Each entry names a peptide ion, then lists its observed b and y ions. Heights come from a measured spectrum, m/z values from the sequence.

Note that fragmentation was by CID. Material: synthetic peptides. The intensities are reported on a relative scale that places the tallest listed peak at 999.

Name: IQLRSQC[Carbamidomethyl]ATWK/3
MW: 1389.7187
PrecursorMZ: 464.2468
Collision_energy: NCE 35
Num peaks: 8
242.150 80 b2
355.234 10 b3
434.240 10 y3
518.753 60 y8^2+
575.295 999 y9^2+
622.814 10 b10^2+
639.325 360 y10^2+
665.308 20 y5

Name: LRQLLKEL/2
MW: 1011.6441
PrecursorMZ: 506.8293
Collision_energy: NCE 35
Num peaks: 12
261.145 60 y2
270.192 20 b2
376.761 40 b6^2+
389.239 100 y3
398.251 30 b3
441.282 999 b7^2+
450.287 320 y7^2+
511.335 40 b4
624.419 420 b5
743.466 10 y6
752.514 430 b6
881.557 10 b7

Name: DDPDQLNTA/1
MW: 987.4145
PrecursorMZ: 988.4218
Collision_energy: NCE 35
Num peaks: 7
546.288 30 y5
571.199 100 b5
684.284 809 b6
758.368 579 y7
798.326 480 b7
873.395 70 y8
899.374 999 b8

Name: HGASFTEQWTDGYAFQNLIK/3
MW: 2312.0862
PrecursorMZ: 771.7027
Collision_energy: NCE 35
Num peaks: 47
260.197 80 y2
266.125 20 b3
353.157 10 b4
373.281 20 y3
381.729 20 y6^2+
429.691 30 b8^2+
487.324 220 y4
498.779 40 y8^2+
500.225 50 b5
522.730 100 b9^2+
527.290 100 y9^2+
573.254 130 b10^2+
584.803 40 y10^2+
601.273 50 b6
615.382 230 y5
630.768 60 b11^2+
635.327 70 y11^2+
659.278 190 b12^2+
728.367 200 y12^2+
730.315 130 b7
740.810 639 b13^2+
762.451 689 y6
776.329 80 b14^2+
792.396 20 y13^2+
833.488 539 y7
849.863 250 b15^2+
856.918 20 y14^2+
858.374 250 b8
907.441 30 y15^2+
913.892 290 b16^2+
970.914 140 b17^2+
980.976 40 y16^2+
996.551 90 y8
1024.492 30 y17^2+
1027.456 629 b18^2+
1044.453 180 b9
1053.573 160 y9
1060.010 30 y18^2+
1083.998 999 b19^2+
1088.521 10 y19^2+
1145.501 60 b10
1168.600 130 y10
1260.528 30 b11
1269.647 80 y11
1317.549 60 b12
1455.727 10 y12
1480.613 20 b13

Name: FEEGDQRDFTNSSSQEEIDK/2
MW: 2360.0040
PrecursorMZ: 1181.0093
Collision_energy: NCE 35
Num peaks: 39
375.224 40 y3
406.161 20 b3
504.266 110 y4
578.209 60 b5
613.260 10 b10^2+
619.281 20 y11^2+
633.309 100 y5
757.313 20 b13^2+
761.368 50 y6
828.379 20 y14^2+
848.400 150 y7
862.369 110 b7
864.858 10 b15^2+
892.408 999 y15^2+
929.380 30 b16^2+
935.432 150 y8
949.922 50 y16^2+
977.396 440 b8
978.432 559 y17^2+
993.901 40 b17^2+
1022.464 180 y9
1042.954 360 y18^2+
1050.443 40 b18^2+
1107.957 330 b19^2+
1124.464 240 b9
1136.507 160 y10
1225.512 130 b10
1237.554 110 y11
1339.555 240 b11
1384.623 330 y12
1426.587 130 b12
1499.650 80 y13
1513.619 90 b13
1600.651 70 b14
1655.751 40 y14
1728.710 70 b15
1783.809 40 y15
1857.752 140 b16
1986.795 110 b17

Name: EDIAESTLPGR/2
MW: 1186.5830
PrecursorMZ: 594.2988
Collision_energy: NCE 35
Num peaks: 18
175.119 20 y1
232.140 20 y2
245.077 50 b2
329.193 999 y3
358.161 80 b3
429.198 70 b4
442.277 300 y4
472.264 60 y9^2+
529.777 20 y10^2+
543.325 190 y5
558.241 180 b5
630.357 490 y6
645.273 50 b6
746.320 70 b7
759.400 260 y7
830.437 250 y8
859.404 330 b8
943.521 40 y9

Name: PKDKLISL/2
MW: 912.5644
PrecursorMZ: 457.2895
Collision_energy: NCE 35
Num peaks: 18
132.102 80 y1
219.134 589 y2
226.155 230 b2
235.142 10 b4^2+
291.684 20 b5^2+
332.218 90 y3
341.182 120 b3
348.226 270 b6^2+
391.742 999 b7^2+
408.763 250 y7^2+
445.302 90 y4
469.277 60 b4
573.397 110 y5
582.361 300 b5
688.424 669 y6
695.445 749 b6
782.477 220 b7
816.519 130 y7

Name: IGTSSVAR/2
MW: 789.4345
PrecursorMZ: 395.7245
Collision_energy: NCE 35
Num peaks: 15
171.113 376 b2
175.119 94 y1
246.156 200 y2
272.160 317 b3
310.672 329 y6^2+
339.182 24 y7^2+
345.224 235 y3
359.193 129 b4
432.257 529 y4
446.225 59 b5
519.289 646 y5
545.293 35 b6
616.330 35 b7
620.336 999 y6
677.358 787 y7

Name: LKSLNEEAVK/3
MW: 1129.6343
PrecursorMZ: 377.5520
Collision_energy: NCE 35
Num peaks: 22
147.113 130 y1
242.186 150 b2
246.181 70 y2
278.676 120 b5^2+
288.155 40 y5^2+
317.218 370 y3
329.218 70 b3
343.198 160 b6^2+
345.177 130 y6^2+
401.719 20 y7^2+
407.719 80 b7^2+
442.302 110 b4
443.237 80 b8^2+
445.235 180 y8^2+
446.261 390 y4
492.772 50 b9^2+
509.282 999 y9^2+
556.345 60 b5
575.304 310 y5
685.388 40 b6
689.346 90 y6
885.468 20 b8

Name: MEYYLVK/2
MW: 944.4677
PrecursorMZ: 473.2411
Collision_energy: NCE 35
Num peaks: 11
147.113 10 y1
246.181 20 y2
261.090 290 b2
261.668 20 y4^2+
359.265 20 y3
424.154 40 b3
522.329 80 y4
685.392 999 y5
700.301 20 b5
799.370 40 b6
814.435 420 y6

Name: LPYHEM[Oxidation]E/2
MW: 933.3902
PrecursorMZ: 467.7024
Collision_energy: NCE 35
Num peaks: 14
148.060 40 y1
211.144 60 b2
295.096 50 y2
362.634 50 y5^2+
374.207 20 b3
394.176 240 b6^2+
411.160 999 y6^2+
424.138 40 y3
511.266 70 b4
561.197 30 y4
640.309 70 b5
724.261 220 y5
787.344 120 b6
821.313 340 y6

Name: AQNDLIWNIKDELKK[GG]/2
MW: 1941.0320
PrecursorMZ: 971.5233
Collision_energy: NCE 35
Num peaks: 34
389.251 200 y2
429.173 80 b4
502.335 180 y3
542.257 80 b5
551.317 10 y8^2+
598.825 20 b10^2+
631.377 140 y4
644.356 30 y9^2+
655.341 120 b6
656.338 20 b11^2+
700.898 50 y10^2+
720.859 20 b12^2+
746.404 240 y5
757.440 180 y11^2+
777.402 40 b13^2+
814.954 70 y12^2+
841.420 180 b7
871.975 270 y13^2+
874.499 390 y6
936.005 40 y14^2+
955.463 40 b8
987.583 170 y7
1068.547 190 b9
1101.626 410 y8
1196.642 20 b10
1287.706 999 y9
1311.669 230 b11
1400.790 260 y10
1440.712 190 b12
1513.874 100 y11
1553.796 250 b13
1628.901 40 y12
1681.891 240 b14
1742.944 20 y13